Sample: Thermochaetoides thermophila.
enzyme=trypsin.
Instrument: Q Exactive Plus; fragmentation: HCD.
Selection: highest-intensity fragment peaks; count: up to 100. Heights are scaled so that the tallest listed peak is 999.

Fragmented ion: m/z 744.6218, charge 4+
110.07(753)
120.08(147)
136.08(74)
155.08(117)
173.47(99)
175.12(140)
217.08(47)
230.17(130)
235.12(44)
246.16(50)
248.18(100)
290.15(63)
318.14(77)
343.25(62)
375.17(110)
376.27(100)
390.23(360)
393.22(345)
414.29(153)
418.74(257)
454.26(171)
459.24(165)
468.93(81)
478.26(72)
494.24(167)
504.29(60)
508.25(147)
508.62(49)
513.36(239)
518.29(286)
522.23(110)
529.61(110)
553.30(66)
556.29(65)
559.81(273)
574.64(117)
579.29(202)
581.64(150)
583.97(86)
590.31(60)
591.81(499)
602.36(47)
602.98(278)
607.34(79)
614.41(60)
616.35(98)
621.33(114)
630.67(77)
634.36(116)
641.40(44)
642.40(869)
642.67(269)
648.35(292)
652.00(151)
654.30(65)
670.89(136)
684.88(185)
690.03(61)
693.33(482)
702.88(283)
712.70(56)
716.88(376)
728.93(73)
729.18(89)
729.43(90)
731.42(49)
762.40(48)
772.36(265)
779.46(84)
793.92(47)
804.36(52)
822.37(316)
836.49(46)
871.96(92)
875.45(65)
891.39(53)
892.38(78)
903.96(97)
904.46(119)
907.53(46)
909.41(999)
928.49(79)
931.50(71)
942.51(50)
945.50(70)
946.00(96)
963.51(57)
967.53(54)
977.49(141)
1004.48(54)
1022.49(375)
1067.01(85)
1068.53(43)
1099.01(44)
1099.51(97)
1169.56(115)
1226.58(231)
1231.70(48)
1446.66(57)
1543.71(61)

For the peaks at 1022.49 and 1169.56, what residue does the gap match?
It works out to 147.07, which fits phenylalanine (F) (residue mass 147.07).

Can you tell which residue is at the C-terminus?
It is arginine (R).

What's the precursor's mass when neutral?
2974.458 Da, calculated as (m/z − 1.00728) × 4.

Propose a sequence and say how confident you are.
(tmt)-IAVEHGAQM(ox)IHPGYGFLSENADFAR
Confidence: confident, 99%

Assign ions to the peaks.
immonium H at 110.07, immonium F at 120.08, immonium Y at 136.08, internal PG at 155.08, y1 at 175.12, internal SE at 217.08, cleaved tag at 230.17, internal HP at 235.12, y2 at 246.16, y5²⁺ at 290.15, internal PGY at 318.14, b1 at 343.25, internal PGYG at 375.17, b5²⁺ at 390.23, y3 at 393.22, b2 at 414.29, b6²⁺ at 418.74, b7²⁺ at 454.26, b11³⁺ at 478.26, y4 at 508.25, b3 at 513.36, b8²⁺ at 518.29, internal PGYGF at 522.23, b13³⁺ at 529.61, y5 at 579.29, b14³⁺ at 583.97, b9²⁺ at 591.81, b15³⁺ at 602.98, a4 at 614.41, b4 at 642.40, b10²⁺ at 648.35, b16³⁺ at 652.00, y6 at 693.33, b11²⁺ at 716.88, y14²⁺ at 772.36, b5 at 779.46, b13²⁺ at 793.92, y7-H2O at 804.36, y7 at 822.37, b6 at 836.49, b14²⁺ at 875.45, y8-H2O at 891.39, y8-NH3 at 892.38, b15²⁺ at 903.96, b15²⁺ isotope at 904.46, b7 at 907.53, y8 at 909.41, b16²⁺ at 977.49, y9-H2O at 1004.48, y9 at 1022.49, y20-CH4SO²⁺ at 1067.01, y20²⁺ at 1099.01, y20²⁺ isotope at 1099.51, y10 at 1169.56, y11 at 1226.58, b10-CH4SO at 1231.70, y13 at 1446.66, y14 at 1543.71

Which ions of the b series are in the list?
b1, b2, b3, b4, b5, b6, b7, b8, b9, b10, b11, b13, b14, b15 and b16.

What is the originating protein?
Pyruvate carboxylase (CTHT_0073000, G0SHQ5, Chaetomium thermophilum), residues 108 to 132.

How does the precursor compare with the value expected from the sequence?
A theoretical m/z of 744.6222 puts the error at -0.6 ppm.